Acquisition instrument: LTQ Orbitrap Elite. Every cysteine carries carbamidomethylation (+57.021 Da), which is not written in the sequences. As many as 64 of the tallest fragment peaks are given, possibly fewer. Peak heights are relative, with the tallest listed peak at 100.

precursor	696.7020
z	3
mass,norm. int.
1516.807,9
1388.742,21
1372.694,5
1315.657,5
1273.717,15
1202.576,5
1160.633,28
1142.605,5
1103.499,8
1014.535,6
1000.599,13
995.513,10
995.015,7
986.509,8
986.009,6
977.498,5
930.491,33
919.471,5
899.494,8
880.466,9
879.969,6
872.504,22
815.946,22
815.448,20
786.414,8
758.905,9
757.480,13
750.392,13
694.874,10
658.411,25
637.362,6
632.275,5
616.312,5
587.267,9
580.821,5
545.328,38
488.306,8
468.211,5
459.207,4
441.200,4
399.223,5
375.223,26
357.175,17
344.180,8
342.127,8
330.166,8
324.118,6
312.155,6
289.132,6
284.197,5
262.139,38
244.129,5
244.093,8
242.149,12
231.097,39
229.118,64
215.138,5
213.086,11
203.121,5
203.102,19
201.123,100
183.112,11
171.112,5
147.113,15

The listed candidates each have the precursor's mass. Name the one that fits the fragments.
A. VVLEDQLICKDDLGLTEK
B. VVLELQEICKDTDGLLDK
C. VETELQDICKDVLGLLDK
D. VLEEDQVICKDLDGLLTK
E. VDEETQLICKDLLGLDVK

C, VETELQDICKDVLGLLDK. Ion types: b and y; matched: 2 for A, 6 for B, 24 for C, 2 for D and 9 for E.

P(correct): 0.99
Fragment matches:
y1	147.113
internal-LG	171.112
a2	201.123
internal-ET-CO	203.102
internal-ET-H2O	213.086
b2	229.118
internal-ET	231.097
internal-LQ	242.149
internal-QD	244.093
y2-H2O	244.129
y2	262.139
internal-LGL	284.197
internal-CK	289.132
b3-H2O	312.155
b3	330.166
internal-TEL	344.180
internal-LQD	357.175
y3	375.223
internal-GLLD	399.223
b4-H2O	441.200
b4	459.207
y4	488.306
y5	545.328
y10++	580.821
y11++	637.362
y6	658.411
y12++	694.874
y13-NH3++	750.392
y7	757.480
y13++	758.905
y14++	815.448
y14++ iso1	815.946
y8	872.504
y15++	879.969
y15++ iso1	880.466
y16++	930.491
y17-H2O++	986.009
y17-H2O++ iso1	986.509
y17++	995.015
y17++ iso1	995.513
y9	1000.599
y10	1160.633
y11	1273.717
y12	1388.742
y13	1516.807